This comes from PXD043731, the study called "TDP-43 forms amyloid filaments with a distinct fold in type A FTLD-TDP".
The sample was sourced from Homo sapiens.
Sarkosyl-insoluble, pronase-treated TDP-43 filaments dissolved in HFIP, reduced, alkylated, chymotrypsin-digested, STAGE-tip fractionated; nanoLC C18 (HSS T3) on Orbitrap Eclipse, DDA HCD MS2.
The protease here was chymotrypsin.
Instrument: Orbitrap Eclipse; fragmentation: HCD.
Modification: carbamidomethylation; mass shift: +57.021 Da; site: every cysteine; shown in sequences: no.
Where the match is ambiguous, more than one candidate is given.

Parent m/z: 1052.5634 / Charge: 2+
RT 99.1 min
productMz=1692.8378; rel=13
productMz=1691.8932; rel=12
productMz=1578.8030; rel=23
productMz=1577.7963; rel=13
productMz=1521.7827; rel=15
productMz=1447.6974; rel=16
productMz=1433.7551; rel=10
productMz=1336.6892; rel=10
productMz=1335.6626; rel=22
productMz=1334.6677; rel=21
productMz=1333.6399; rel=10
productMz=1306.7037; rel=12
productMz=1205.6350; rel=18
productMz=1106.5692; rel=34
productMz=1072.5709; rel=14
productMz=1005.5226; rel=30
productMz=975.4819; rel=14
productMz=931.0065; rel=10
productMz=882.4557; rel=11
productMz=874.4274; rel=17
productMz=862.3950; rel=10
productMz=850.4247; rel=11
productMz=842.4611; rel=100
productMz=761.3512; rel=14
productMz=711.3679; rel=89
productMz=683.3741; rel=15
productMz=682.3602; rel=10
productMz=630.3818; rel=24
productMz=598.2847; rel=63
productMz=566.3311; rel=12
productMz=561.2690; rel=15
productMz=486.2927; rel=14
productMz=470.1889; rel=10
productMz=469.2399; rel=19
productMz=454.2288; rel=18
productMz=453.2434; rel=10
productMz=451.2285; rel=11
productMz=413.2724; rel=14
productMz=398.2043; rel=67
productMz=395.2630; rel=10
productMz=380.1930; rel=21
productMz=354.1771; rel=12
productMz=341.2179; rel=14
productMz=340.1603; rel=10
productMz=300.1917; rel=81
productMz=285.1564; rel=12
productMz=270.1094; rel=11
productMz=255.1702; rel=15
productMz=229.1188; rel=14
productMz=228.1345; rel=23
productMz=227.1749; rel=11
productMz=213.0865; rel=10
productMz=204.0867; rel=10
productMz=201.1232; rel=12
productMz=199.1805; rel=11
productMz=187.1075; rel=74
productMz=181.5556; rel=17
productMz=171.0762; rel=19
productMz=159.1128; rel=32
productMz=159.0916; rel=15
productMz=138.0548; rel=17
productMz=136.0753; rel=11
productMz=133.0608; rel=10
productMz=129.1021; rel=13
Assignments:
y8: 842.4611
b3: 300.1917
b2: 187.1075
int. PDGK: 398.2043
int. PDGKAE: 598.2847
y10: 1106.5692
a2: 159.1128
y9: 1005.5226
y6: 630.3818
y15 13C: 1578.8030
y12 13C: 1335.6626
y12: 1334.6677
int. PDGKA: 469.2399
y11: 1205.6350
int. ILN: 341.2179
b4: 413.2724
y15: 1577.7963
int. LNG: 285.1564
b6-H2O: 566.3311
Imm-Y: 136.0753
y2-H2O: 227.1749
int. PDG: 270.1094
b9-NH3: 882.4557
y13: 1433.7551
b4-H2O: 395.2630
Peptide: SVILNGSVEVTYPDGKAEIL
P(correct): 0.99
Mods: none | Chemical formula: C94H154N22O32 | Monoisotopic mass: 2103.1100 Da | Precursor mass error: +1.1 ppm | Bonds covered: 11 of 19 | Source protein: Rap guanine nucleotide exchange factor 2 (RAPGEF2, Q9Y4G8) | Organism: Homo sapiens | Measured neutral mass: 2103.112 Da | Order not shown by the fragments: S1-V2, G6-S7, P13-D14, G15-L20